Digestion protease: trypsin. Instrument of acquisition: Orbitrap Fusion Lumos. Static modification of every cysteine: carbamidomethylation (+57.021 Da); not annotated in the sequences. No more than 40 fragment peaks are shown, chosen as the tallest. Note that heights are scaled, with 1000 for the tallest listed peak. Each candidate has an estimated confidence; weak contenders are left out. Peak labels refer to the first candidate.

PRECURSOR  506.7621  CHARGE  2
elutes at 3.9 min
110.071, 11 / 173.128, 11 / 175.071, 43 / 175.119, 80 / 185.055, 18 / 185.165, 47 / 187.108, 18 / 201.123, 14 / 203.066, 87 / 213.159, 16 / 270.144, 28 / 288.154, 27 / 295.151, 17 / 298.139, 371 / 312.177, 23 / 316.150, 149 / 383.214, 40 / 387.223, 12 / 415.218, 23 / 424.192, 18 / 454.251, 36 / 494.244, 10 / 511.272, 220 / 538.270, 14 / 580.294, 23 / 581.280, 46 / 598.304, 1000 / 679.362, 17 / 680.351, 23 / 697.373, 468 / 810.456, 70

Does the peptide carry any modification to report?
Nope.

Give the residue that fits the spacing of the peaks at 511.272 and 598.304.
The step is 87.032; serine (S) has residue mass 87.032 and matches it.

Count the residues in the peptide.
10 residues in total.

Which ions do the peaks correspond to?
H immonium	110.071
internal SL-CO	173.128
a2	175.071
y1	175.119
b2-H2O	185.055
internal LV-CO	185.165
internal VS	187.108
internal SL	201.123
b2	203.066
internal LV	213.159
a3	288.154
y2-NH3	295.151
b3-H2O	298.139
y2	312.177
b3	316.150
y3	383.214
a4	387.223
b4	415.218
y4	454.251
y5-NH3	494.244
y5	511.272
y6-H2O	580.294
y6-NH3	581.280
y6	598.304
y7-H2O	679.362
y7-NH3	680.351
y7	697.373
y8	810.456

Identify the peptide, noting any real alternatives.
DSLVSGAAHR, probability 0.99

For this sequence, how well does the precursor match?
Using the theoretical m/z of 506.7622, one obtains an error of -0.1 ppm.

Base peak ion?
The peak at m/z 598.304 is y6: the last 6 residues (SGAAHR), charge 1+.

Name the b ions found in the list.
b2, b3 and b4.

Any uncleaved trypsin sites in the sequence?
The peptide contains none.